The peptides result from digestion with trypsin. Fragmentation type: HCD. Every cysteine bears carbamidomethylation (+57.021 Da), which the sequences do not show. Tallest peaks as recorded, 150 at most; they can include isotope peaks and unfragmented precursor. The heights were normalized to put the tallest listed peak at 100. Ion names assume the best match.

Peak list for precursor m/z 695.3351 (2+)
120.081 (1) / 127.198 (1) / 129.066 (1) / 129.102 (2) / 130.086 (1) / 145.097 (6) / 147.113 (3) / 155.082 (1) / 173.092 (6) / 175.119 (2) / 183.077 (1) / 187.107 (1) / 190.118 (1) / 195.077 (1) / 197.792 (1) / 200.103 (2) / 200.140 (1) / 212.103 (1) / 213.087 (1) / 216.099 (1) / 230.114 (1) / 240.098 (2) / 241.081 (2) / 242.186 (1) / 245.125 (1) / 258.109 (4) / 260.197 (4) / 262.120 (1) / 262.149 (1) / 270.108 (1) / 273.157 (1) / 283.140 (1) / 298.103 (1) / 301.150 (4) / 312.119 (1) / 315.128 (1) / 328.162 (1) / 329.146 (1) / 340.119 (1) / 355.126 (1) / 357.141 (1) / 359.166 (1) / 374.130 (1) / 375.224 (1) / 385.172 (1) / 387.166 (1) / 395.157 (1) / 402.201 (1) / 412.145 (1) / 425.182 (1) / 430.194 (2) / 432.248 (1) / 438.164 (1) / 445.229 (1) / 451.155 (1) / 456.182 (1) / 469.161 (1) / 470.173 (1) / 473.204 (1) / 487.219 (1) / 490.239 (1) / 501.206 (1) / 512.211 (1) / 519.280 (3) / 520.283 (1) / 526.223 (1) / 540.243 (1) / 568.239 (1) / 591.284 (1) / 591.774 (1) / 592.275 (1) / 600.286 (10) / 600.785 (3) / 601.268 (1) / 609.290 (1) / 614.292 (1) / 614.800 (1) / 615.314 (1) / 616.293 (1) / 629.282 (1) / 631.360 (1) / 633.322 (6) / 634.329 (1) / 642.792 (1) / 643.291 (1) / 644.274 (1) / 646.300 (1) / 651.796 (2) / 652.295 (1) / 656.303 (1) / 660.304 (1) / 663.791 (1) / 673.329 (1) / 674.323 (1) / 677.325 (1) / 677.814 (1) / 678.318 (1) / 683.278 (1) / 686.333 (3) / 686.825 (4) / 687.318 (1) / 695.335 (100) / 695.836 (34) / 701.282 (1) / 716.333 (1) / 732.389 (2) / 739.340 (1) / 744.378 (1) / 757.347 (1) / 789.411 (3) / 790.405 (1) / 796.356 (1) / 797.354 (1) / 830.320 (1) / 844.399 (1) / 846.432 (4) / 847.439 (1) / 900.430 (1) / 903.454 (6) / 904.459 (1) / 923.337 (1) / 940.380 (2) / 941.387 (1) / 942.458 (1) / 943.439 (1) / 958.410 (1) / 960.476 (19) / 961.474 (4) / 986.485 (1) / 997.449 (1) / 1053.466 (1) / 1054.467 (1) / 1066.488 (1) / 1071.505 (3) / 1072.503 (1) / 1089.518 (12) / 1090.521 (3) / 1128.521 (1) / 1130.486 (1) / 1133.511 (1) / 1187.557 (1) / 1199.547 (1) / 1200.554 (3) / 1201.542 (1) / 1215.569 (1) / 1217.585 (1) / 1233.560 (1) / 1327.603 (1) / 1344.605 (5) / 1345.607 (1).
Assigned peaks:
y1 147.113
y2 260.197
y3 375.224
y4 432.248
y5 519.280
y6 633.322
y7 732.389
y8 789.411
y9 846.432
y10 903.454
y11 960.476
y12 1089.518
y13 1217.585
y13^2 609.290
b2 173.092
b3 301.150
b4 430.194
b5 487.219
b9 757.347
y1-18 129.102
y1-17 130.086
y2-18 242.186
y6-18 615.314
y6-17 616.293
y11-18 942.458
y12-18 1071.505
y13-17 1200.554
y13-18^2 600.286
b2-18 155.082
b3-18 283.140
b6-18 526.223
b9-18 739.340
a2 145.097
a3 273.157
a4 402.201
p-18^2 686.333
p-17^2 686.825
p^2 695.335
internal-AQ 200.103
internal-QE-28 230.114
internal-QE-18 240.098
internal-QE 258.109
internal-QEG 315.128
internal-GGVN 328.162
internal-AQE 329.146
internal-NSGD 374.130
y5 M+1 520.283
y13-18^2 M+1 600.785
y6 M+1 634.329
p^2 M+1 695.836
y9 M+1 847.439
y10 M+1 904.459
y11 M+1 961.474
y12-18 M+1 1072.503
y12 M+1 1090.521
Likeliest peptide: TAQEGGGGVNSGDIK
Assignment confidence: 99%
Mods: none
Formula: C55H92N18O24
Theoretical neutral mass: 1388.6532 Da
Precursor error: +1.8 ppm
Explained intensity: 82%
Backbone bonds with an ion: 13 of 14
Neutral mass: 1388.656 Da